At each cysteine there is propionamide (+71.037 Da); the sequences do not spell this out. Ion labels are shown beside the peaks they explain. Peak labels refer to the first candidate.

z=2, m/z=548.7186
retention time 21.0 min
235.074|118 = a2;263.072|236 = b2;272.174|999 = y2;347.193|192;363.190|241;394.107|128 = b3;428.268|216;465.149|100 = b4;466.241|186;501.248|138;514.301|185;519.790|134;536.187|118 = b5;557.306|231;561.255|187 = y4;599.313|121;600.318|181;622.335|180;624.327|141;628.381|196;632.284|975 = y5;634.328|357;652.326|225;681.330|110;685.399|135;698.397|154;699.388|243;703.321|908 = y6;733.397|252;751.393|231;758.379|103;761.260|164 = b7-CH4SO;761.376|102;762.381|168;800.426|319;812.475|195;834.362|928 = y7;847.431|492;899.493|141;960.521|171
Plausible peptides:
#1 N(deam)M(ox)MAACDPR - near certain
Modifications: deamidation on N1 and oxidation on M2; Formula: C41H69N13O16S3; Monoisotopic mass: 1095.4147 Da; Precursor mass error: +7.2 ppm; Explained intensity: 46%; Observed mass: 1095.423 Da; Order not shown by the fragments: N1-M2, C6-D7, P8-R9

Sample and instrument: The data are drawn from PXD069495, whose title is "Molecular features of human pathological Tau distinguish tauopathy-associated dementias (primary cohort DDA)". The biological material was derived from Homo sapiens. Cortex homogenised, sarkosyl-insoluble fraction isolated by ultracentrifugation, FASP trypsin digestion with acrylamide alkylation, C18 desalting; nanoElute C18 90 min gradient on timsTOF Pro in DDA-PASEF mode. Recorded for this sample: material: cerebral cortex; clinical group: chronic traumatic encephalopathy; extract: sarkosyl-insoluble fraction. Digestion protease: trypsin. Measurements were performed with timsTOF Pro as the instrument.